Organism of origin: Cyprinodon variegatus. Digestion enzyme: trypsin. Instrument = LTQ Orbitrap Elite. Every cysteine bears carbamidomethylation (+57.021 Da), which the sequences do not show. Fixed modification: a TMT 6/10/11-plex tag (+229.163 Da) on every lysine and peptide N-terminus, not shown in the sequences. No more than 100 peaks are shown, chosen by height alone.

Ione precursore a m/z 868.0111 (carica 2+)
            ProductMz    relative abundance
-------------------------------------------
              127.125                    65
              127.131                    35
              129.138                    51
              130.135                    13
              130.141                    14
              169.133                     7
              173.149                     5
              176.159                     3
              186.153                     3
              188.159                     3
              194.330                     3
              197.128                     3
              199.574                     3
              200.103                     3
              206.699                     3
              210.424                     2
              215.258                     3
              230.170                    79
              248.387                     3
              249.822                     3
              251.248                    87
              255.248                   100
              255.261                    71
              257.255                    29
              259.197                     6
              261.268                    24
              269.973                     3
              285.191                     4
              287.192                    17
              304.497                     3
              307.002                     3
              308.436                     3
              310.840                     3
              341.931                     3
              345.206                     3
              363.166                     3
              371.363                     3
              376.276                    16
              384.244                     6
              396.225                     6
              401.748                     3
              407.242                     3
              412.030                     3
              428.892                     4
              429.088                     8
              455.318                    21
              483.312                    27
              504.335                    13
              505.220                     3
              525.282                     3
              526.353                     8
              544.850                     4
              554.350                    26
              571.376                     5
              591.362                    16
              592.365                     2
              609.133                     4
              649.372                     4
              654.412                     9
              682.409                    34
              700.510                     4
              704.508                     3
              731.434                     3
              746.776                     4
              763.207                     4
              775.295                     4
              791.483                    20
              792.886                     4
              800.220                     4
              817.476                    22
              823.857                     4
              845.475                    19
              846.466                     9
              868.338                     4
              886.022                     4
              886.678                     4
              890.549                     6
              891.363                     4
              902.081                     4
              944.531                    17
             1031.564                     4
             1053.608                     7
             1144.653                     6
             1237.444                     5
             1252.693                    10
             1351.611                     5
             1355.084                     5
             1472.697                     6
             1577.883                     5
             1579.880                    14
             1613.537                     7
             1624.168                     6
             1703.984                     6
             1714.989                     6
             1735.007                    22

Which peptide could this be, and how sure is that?
1. GPVAQYVSLSQK, 0.99

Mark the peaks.
reporter 127.125 | reporter 127.131 | reporter 129.138 | reporter 130.135 | reporter 130.141 | cleaved tag 230.170 | a1+ 259.197 | b1+ 287.192 | internal-AQY 363.166 | y1+ 376.276 | b2+ 384.244 | internal-PVAQ 396.225 | a3+ 455.318 | b3+ 483.312 | y2+ 504.335 | a4+ 526.353 | b4+ 554.350 | y3+ 591.362 | y3+ 13C 592.365 | a5+ 654.412 | b5+ 682.409 | y5+ 791.483 | a6+ 817.476 | b6+ 845.475 | y6+ 890.549 | b7+ 944.531 | b8+ 1031.564 | y7+ 1053.608 | b9+ 1144.653 | y9+ 1252.693 | p+ 1735.007